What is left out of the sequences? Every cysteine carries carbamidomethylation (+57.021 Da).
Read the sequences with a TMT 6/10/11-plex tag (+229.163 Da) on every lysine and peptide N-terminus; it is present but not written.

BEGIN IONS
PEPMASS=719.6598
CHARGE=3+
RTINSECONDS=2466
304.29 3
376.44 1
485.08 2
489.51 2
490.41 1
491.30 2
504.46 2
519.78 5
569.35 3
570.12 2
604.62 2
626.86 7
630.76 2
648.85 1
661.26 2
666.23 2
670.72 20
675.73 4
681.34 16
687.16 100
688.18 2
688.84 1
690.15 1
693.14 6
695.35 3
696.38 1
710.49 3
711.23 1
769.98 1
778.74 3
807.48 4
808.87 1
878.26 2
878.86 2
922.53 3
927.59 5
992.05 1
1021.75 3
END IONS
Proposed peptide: AGPAASRES(ph)VDSSEAEER (confidence 75%); AGPAAS(ph)RESVDSSEAEER (confidence 20%)
The peaks do not settle the modification site.
Protein match: RIKEN cDNA 5031439G07 gene (5031439G07Rik, B1APX2)
Residues: 22-39
Organism: Mus musculus
Precursor neutral mass: 2155.958 Da
Annotation under the best match: y2 (304.29), y4 (504.46), b9-H3PO4^2+ (519.78), b11-H3PO4^2+ (626.86), b12-H3PO4^2+ (670.72), prec-H3PO4^3+ (687.16), b12-H2O^2+ (710.49), b14-H3PO4^2+ (778.74), y7 (807.48), y8 (922.53), b16^2+ (927.59)

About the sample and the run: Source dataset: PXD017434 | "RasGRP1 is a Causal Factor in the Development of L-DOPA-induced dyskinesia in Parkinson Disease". The analysed material came from Mus musculus. Conditions of this sample: material: striatum; treatment: L-DOPA; extract: phosphopeptide enrichment (Fe-NTA). The digesting enzyme was trypsin. Acquired on Orbitrap Fusion with CID. Fragment m/z values are accurate only to about 0.5.